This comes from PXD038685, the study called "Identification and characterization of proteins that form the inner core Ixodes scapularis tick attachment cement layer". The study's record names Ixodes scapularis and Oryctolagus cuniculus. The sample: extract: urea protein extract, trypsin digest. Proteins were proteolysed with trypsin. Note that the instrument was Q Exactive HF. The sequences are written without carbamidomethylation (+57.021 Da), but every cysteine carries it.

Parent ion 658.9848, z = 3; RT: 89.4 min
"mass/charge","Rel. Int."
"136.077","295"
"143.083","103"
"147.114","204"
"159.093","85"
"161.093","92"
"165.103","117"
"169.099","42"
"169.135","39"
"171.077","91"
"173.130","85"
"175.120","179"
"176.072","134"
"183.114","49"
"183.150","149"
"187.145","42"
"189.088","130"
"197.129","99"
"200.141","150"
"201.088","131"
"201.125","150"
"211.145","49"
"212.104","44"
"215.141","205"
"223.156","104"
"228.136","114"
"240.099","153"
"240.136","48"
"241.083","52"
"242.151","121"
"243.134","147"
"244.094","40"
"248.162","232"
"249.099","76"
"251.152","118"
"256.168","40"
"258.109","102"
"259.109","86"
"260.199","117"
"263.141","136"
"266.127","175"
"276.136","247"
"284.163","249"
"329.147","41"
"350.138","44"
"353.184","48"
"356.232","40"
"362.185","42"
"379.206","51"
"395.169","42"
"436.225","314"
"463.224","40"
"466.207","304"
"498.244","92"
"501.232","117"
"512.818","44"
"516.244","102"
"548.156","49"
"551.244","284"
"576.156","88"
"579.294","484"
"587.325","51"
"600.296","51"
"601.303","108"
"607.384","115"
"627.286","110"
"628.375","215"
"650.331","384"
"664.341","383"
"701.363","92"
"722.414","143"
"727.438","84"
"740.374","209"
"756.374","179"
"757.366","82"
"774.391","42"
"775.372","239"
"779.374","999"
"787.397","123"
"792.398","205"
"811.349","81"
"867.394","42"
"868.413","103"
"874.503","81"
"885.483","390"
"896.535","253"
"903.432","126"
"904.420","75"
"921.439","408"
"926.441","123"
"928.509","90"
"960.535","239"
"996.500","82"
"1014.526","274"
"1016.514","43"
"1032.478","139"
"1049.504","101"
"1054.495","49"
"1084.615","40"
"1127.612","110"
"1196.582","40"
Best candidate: HQEAIAEFQEQLDGMTK [secure]
Elemental formula: C84H131N23O30S
Theoretical neutral mass: 1973.9153 Da
Share of listed intensity explained: 44%
Cleavages seen: 14 of 16
Neutral mass: 1973.933 Da
Fragment matches: 147.114 (y_1), 201.088 (internal-EA), 240.099 (internal-QE-H2O), 242.151 (internal-QL), 248.162 (y_2), 249.099 (b_2-NH3), 256.168 (internal-AIA), 258.109 (internal-QE), 266.127 (b_2), 276.136 (internal-FQ), 329.147 (internal-QEA), 379.206 (y_3), 395.169 (b_3), 436.225 (y_4), 466.207 (b_4), 516.244 (y_9-H2O^2), 579.294 (b_5), 650.331 (b_6), 664.341 (y_6), 774.391 (y_7-H2O), 775.372 (y_7-NH3), 779.374 (b_7), 792.398 (y_7), 903.432 (y_8-H2O), 904.420 (y_8-NH3), 921.439 (y_8), 926.441 (b_8), 1032.478 (y_9-NH3), 1049.504 (y_9), 1054.495 (b_9), 1196.582 (y_10)